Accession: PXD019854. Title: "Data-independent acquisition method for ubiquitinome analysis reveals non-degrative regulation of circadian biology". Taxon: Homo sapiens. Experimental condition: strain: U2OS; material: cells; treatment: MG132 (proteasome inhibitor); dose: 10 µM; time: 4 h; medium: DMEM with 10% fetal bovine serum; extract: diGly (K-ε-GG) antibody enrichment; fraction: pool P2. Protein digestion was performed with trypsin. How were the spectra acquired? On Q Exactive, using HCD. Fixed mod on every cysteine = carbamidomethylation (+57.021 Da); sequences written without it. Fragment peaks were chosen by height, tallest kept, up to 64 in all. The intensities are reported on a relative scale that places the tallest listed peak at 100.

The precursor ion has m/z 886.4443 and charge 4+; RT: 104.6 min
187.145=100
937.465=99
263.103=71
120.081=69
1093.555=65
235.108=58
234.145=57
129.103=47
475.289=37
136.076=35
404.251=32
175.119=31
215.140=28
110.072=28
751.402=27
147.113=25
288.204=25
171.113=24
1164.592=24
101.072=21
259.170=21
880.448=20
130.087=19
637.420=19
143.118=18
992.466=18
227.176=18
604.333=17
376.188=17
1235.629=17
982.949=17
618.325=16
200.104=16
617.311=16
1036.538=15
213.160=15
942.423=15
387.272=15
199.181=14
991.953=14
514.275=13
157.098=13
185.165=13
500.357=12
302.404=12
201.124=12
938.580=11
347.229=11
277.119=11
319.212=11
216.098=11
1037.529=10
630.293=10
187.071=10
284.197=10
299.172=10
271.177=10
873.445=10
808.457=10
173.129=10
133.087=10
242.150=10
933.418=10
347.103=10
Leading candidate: DFIK[GG]NM[Oxidation]ITGTSQADCAVLIVAAGVGEFEAGISK
Certainty: almost certain, 99%
Other candidates: none
Mods: a diglycine remnant of ubiquitin on K4 and oxidation on M6
Formula: C153H248N40O52S2
Calculated monoisotopic mass: 3541.7433 Da
Cleavages seen: 17 of 32
Order not fixed by the main ion series: D1-F2, N5-A16, L18-V20, A22-G23
Assignments:
101.072  imm(Q)
120.081  imm(F)
129.103  y1-H2O+
130.087  y1-NH3+
143.118  internal AV-CO
147.113  y1+
157.098  internal GV
171.113  internal AV
173.129  internal IS-CO
185.165  internal VL-CO
187.071  internal AD
187.145  internal IT-CO
199.181  internal LI-CO
200.104  internal QA
201.124  internal IS
213.160  internal VL
215.140  internal IT
216.098  internal SQ
227.176  internal LI
234.145  y2+
235.108  a2+
242.150  internal VAA
263.103  b2+
277.119  internal EF
284.197  internal AVL
299.172  internal VAAG
347.103  internal ADC
347.229  y3+
376.188  b3+
404.251  y4+
475.289  y5+
604.333  y6+
617.311  internal IK[GG]NM[Oxidation]
618.325  b4+
751.402  y7+
880.448  y8+
933.418  b16-H2O++
937.465  y9+
942.423  b16++
982.949  b17-H2O++
991.953  b17++
1036.538  y10+
1164.592  y12+
1235.629  y13+